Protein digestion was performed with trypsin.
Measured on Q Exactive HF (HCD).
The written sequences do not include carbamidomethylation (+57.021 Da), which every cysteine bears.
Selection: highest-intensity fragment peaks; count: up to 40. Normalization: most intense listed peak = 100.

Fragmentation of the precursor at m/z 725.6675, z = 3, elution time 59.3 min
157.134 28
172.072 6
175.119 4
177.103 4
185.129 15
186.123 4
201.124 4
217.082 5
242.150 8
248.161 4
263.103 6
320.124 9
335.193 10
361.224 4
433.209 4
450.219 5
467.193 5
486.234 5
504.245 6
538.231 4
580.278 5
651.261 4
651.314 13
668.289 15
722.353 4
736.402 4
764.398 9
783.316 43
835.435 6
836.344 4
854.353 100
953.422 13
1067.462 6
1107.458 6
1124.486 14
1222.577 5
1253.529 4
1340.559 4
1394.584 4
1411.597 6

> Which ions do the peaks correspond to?
248.16	y2 +TK
335.19	y3 +S
450.22	y4 +D
668.29	y5 +W(+31.99)
783.32	y6 +D
854.35	y7 +A
953.42	y8 +V
1067.46	y9 +N
1124.49	y10 +G
1253.53	y11 +E
1340.56	y12 +S
1411.60	y13 +A
185.13	b2 +AL
242.15	b3 +G
504.25	b5 +FD
651.31	b6 +F
764.40	b7 +I
835.44	b8 +A
1222.58	b12
651.26	y5-NH3
836.34	y7-H2O
1107.46	y10-NH3
486.23	b5-H2O
157.13	a2
736.40	a7
172.07	internal-GN
217.08	internal-SE
263.10	internal-FD
320.12	internal-GFD
433.21	internal-LGFD
467.19	internal-GFDF

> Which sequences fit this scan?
{"ALGFDFIASEGNVADW(+31.99)DSTK": 0.90}

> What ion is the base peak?
The signal at m/z 854.353 corresponds to y7, namely the last 7 residues (ADWDSTK), charge 1+.

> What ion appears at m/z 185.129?
Assignment for m/z 185.129: b2, i.e. the first 2 residues (AL), charge 1+.

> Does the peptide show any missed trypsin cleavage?
No missed sites.